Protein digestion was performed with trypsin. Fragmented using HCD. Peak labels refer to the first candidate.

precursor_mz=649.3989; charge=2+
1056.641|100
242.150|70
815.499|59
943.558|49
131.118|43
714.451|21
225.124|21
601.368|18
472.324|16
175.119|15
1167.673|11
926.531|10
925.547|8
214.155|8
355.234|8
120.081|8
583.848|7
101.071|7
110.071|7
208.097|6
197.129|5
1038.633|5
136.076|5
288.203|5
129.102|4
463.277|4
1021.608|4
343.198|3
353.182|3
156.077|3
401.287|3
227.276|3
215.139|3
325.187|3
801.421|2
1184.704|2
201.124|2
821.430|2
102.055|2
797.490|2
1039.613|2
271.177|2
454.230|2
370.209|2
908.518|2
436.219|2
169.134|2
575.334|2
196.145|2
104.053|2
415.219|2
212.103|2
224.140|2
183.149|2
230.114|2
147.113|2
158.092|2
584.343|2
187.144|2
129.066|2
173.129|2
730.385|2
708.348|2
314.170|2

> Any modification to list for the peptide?
Modifications to report: none.

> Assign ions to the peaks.
175.119 is y1 | 288.203 is y2 | 401.287 is y3 | 472.324 is y4 | 601.368 is y5 | 714.451 is y6 | 815.499 is y7 | 943.558 is y8 | 1056.641 is y9 | 1184.704 is y10 | 242.150 is b2 | 355.234 is b3 | 584.343 is b5 | 158.092 is y1-17 | 271.177 is y2-17 | 797.490 is y7-18 | 925.547 is y8-18 | 926.531 is y8-17 | 463.277 is y8-18^2 | 1038.633 is y9-18 | 1039.613 is y9-17 | 1167.673 is y10-17 | 583.848 is y10-18^2 | 224.140 is b2-18 | 225.124 is b2-17 | 214.155 is a2 | 187.144 is int TL-28 | 197.129 is int TL-18 | 212.103 is int QT-18 | 215.139 is int TL | 230.114 is int QT | 314.170 is int LEA | 325.187 is int LQT-18 | 343.198 is int LQT | 370.209 is int QLQ | 415.219 is int TLEA | 101.071 is immonium Q | 102.055 is immonium E

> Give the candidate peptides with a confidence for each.
LQLQTLEALLR
Posterior probability: 0.99

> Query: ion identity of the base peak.
You are looking at y9 at m/z 1056.641, which corresponds to the last 9 residues (LQTLEALLR), charge 1+.